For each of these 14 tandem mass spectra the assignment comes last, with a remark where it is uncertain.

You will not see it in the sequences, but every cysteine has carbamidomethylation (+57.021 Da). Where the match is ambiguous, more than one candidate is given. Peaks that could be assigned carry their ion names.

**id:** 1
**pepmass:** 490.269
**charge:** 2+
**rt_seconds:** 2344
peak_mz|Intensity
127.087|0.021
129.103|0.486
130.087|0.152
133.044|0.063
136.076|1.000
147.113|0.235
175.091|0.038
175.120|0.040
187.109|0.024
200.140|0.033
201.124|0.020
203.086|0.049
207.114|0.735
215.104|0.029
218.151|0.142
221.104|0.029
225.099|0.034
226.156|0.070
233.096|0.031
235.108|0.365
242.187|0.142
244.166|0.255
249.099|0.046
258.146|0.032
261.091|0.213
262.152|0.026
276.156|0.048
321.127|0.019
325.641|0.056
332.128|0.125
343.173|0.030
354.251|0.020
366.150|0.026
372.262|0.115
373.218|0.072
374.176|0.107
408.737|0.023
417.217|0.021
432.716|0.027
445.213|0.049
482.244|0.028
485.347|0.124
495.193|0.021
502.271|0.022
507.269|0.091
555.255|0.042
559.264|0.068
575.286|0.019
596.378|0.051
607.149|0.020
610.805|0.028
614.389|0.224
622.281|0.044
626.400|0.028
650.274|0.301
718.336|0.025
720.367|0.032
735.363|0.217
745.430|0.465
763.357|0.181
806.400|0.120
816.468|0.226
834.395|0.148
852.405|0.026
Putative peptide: no reliable match
Neutral mass: 978.523 Da

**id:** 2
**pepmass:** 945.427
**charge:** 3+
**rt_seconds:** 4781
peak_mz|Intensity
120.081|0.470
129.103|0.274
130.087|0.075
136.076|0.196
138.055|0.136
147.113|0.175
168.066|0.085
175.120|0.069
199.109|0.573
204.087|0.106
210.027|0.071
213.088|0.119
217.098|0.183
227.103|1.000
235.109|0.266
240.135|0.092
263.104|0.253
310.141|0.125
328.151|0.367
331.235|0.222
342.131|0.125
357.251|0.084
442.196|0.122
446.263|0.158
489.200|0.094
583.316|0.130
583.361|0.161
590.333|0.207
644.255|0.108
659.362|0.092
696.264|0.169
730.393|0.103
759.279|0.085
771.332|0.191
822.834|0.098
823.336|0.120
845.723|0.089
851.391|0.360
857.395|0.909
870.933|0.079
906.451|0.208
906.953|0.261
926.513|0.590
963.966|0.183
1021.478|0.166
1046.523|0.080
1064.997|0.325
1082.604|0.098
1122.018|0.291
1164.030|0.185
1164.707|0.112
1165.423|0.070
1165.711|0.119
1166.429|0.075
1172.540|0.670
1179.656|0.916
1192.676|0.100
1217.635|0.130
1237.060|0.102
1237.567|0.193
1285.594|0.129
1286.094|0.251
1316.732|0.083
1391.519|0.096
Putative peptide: none found
Neutral mass: 2833.259 Da

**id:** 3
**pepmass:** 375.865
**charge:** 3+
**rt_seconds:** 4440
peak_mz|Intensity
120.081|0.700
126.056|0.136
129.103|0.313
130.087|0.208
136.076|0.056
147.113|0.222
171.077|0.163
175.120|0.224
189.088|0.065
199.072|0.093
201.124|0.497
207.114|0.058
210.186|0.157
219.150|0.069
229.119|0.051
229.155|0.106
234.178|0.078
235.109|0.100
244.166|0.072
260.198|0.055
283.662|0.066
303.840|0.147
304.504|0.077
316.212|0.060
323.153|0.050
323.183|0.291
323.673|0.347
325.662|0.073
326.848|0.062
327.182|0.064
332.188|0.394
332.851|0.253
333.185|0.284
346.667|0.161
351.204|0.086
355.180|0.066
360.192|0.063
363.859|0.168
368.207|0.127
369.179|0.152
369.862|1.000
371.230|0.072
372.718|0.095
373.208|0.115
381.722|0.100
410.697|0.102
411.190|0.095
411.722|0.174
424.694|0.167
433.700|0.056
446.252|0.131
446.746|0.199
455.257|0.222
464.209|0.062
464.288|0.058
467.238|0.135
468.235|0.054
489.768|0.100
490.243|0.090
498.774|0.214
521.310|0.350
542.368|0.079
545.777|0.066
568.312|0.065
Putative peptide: unassigned
Neutral mass: 1124.573 Da

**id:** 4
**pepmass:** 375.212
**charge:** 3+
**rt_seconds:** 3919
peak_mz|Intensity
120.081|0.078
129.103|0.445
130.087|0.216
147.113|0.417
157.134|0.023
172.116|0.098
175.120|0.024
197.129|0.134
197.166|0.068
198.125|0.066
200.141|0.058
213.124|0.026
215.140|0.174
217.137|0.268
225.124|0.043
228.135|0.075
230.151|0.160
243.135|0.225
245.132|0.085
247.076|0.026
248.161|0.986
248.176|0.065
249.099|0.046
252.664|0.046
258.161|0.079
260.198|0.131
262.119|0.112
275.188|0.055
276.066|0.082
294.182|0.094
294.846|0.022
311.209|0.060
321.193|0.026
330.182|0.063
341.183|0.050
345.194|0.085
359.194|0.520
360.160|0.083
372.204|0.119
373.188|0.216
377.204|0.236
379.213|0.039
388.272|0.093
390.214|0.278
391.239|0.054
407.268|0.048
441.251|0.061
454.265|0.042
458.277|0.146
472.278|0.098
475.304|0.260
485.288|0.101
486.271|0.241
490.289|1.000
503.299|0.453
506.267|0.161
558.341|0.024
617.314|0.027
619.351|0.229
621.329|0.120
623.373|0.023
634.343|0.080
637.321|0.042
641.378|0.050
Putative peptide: none found
Neutral mass: 1122.614 Da

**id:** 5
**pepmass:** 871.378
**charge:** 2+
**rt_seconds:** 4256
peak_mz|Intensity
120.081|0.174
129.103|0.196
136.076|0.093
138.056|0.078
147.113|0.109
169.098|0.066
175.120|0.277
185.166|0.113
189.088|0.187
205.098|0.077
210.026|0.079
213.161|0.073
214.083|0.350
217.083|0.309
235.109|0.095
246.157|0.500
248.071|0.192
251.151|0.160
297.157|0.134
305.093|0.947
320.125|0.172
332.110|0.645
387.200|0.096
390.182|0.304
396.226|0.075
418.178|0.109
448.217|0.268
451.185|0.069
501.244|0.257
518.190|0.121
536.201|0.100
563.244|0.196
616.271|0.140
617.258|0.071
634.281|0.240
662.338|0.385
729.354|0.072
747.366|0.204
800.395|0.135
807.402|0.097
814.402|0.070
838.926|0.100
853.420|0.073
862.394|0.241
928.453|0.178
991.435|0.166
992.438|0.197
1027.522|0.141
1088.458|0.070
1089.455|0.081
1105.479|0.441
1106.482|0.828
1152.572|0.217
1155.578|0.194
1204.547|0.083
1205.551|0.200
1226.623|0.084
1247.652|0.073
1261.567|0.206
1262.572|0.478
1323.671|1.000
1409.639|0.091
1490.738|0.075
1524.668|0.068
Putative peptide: no reliable match
Neutral mass: 1740.741 Da

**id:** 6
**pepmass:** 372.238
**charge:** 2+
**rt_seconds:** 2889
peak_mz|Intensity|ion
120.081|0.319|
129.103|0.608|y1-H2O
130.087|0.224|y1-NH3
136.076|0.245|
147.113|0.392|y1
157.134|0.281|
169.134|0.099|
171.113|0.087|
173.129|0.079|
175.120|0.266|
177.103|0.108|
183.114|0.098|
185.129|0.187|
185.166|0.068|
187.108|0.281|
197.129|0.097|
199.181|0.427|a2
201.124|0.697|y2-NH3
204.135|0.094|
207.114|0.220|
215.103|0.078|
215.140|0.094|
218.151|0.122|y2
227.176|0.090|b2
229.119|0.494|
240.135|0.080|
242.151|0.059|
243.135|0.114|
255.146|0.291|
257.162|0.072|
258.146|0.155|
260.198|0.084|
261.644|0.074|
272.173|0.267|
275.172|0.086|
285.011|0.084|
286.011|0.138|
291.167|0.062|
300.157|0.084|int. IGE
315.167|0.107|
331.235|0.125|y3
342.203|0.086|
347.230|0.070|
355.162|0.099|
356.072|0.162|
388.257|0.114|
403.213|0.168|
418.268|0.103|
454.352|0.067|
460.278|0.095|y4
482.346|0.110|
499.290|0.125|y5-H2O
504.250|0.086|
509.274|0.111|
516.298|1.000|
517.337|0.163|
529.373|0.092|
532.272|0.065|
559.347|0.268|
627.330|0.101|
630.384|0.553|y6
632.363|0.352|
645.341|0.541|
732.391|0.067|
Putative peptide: LIGELAK (confidence 0.90)
Intensity explained: 29% | Neutral mass: 742.461 Da

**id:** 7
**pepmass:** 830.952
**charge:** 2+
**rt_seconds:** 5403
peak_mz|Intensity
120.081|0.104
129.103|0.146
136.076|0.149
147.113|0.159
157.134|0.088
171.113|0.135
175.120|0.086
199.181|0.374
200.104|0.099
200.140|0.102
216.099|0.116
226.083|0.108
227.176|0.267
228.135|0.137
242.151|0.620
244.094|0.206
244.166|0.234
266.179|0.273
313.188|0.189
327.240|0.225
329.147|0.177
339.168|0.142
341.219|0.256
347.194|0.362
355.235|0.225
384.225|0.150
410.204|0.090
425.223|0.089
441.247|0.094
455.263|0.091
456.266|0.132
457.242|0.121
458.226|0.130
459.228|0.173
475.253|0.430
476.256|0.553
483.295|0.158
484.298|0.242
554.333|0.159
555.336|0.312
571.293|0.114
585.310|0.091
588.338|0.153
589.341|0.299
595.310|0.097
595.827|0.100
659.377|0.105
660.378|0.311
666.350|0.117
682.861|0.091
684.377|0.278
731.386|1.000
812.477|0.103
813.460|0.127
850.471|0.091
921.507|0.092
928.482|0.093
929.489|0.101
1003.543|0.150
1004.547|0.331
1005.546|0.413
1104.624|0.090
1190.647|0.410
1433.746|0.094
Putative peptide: no confident match
Neutral mass: 1659.889 Da

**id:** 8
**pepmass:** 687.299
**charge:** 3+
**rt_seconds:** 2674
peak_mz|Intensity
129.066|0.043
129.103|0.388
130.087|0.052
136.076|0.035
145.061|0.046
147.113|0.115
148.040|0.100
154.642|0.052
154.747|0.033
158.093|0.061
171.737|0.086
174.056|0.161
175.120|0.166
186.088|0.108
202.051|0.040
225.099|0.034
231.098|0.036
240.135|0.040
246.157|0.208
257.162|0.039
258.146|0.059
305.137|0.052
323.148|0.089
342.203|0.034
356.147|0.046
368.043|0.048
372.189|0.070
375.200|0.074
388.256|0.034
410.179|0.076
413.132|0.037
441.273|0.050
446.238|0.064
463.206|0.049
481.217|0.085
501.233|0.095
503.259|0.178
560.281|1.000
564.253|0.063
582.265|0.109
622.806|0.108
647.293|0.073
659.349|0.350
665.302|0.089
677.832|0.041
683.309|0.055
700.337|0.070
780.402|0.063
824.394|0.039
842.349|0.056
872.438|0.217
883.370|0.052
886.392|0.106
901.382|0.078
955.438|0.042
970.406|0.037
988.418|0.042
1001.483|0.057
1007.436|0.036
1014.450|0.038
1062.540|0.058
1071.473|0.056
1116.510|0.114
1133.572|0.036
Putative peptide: unassigned
Neutral mass: 2058.875 Da

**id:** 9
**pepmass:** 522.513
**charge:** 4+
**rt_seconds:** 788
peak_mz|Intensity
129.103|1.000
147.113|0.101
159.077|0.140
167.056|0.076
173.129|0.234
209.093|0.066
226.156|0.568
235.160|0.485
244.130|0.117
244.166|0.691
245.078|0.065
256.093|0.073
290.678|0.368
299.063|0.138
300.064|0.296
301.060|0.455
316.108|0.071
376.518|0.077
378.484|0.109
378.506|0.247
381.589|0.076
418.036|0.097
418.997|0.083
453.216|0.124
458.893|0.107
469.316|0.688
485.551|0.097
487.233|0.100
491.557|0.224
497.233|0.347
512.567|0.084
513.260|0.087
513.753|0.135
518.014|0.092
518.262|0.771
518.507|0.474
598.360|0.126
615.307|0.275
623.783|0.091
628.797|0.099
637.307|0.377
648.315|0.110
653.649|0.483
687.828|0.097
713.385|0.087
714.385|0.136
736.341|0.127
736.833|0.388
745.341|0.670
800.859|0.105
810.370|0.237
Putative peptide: no peptide assigned
Neutral mass: 2086.023 Da

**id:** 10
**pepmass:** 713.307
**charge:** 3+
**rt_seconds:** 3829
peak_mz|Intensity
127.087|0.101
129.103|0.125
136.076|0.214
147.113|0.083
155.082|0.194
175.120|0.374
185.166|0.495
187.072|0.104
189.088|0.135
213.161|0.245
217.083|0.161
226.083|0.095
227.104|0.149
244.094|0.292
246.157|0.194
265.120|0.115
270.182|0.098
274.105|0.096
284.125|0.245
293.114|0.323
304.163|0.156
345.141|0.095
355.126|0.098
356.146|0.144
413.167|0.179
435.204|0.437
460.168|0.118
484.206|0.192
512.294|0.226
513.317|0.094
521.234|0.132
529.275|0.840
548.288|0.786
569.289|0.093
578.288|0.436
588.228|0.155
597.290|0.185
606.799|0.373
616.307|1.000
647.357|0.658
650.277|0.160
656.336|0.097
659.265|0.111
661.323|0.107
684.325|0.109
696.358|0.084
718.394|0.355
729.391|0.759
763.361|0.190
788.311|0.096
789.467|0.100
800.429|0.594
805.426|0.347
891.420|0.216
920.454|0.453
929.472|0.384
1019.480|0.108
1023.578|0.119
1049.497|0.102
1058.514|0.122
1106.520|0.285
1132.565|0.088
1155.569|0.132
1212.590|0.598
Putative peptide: none found
Neutral mass: 2136.899 Da

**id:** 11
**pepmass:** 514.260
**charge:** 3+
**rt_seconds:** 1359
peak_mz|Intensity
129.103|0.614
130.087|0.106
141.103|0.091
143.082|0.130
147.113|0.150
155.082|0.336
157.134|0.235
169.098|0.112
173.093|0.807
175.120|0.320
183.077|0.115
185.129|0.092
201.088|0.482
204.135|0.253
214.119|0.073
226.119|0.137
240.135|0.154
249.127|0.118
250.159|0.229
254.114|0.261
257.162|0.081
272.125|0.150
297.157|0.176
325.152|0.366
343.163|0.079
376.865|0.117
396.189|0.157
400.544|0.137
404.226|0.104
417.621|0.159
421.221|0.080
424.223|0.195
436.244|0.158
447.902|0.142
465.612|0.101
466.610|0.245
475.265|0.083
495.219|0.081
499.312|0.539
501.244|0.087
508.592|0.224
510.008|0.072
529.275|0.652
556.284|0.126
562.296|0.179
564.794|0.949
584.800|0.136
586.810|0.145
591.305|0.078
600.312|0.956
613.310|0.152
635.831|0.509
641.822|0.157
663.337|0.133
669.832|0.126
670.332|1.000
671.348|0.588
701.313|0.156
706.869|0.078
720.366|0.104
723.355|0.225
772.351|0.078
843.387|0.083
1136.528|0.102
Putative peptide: none found
Neutral mass: 1539.758 Da

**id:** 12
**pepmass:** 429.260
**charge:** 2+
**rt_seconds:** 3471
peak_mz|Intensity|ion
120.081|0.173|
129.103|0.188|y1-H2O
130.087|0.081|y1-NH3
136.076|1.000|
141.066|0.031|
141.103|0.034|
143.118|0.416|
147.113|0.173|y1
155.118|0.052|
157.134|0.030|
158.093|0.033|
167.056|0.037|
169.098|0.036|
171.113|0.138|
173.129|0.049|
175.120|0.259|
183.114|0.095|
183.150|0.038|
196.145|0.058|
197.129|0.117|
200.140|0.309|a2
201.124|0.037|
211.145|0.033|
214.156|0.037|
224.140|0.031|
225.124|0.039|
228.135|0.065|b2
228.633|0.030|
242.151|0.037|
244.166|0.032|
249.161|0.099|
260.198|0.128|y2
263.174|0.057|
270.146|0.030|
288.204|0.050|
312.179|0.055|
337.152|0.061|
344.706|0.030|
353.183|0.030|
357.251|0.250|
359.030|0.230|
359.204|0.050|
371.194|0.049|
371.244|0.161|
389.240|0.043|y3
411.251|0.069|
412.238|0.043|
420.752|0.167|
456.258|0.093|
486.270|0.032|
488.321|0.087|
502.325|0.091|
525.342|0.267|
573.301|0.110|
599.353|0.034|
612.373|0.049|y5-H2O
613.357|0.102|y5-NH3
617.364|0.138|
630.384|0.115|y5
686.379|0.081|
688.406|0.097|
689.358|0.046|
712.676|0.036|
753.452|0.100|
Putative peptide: NLLQELK (confidence 0.35); else NIQELLK (confidence 0.10)
Neutral mass: 856.505 Da

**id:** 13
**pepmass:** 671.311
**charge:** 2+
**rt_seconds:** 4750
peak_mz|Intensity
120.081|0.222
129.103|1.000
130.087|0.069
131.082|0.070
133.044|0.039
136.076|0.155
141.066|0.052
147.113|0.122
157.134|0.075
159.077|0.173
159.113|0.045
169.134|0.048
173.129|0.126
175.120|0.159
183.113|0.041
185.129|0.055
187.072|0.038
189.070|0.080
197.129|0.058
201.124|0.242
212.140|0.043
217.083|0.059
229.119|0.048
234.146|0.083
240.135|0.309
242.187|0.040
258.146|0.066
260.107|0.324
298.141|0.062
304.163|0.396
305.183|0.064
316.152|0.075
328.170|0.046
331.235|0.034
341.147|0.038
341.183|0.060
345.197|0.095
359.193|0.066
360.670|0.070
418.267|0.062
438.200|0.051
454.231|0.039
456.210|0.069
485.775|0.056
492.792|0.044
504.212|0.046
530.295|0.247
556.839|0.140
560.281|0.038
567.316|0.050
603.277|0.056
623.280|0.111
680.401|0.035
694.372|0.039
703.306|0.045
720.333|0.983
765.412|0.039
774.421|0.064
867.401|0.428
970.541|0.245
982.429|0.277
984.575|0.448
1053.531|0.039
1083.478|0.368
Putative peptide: none found
Neutral mass: 1340.607 Da

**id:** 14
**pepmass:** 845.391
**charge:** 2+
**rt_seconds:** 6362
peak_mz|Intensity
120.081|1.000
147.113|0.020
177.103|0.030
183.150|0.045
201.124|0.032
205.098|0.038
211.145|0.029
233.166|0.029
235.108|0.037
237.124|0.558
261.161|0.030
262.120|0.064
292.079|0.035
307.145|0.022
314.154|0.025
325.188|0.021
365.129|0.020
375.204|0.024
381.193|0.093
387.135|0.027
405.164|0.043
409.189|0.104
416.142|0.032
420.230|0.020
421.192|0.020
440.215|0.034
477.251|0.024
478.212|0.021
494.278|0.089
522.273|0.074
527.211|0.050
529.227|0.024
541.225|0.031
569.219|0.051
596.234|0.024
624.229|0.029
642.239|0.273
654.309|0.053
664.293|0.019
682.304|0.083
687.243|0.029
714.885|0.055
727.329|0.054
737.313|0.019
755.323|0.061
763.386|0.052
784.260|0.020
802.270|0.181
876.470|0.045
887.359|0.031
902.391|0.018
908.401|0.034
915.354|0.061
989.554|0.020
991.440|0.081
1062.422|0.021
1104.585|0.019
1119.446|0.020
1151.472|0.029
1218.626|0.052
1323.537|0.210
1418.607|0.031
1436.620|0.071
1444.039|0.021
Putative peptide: no reliable match
Neutral mass: 1688.767 Da

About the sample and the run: The sample was prepared from Homo sapiens. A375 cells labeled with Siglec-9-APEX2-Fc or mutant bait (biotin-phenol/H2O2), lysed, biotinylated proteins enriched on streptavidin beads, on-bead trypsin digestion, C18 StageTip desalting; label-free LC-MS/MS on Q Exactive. The sample: strain: A375 melanoma cell line; material: cells; extract: streptavidin enrichment of biotinylated proteins. The proteins were cleaved with trypsin. The peptide ions were fragmented by HCD; the mass spectrometer was Q Exactive.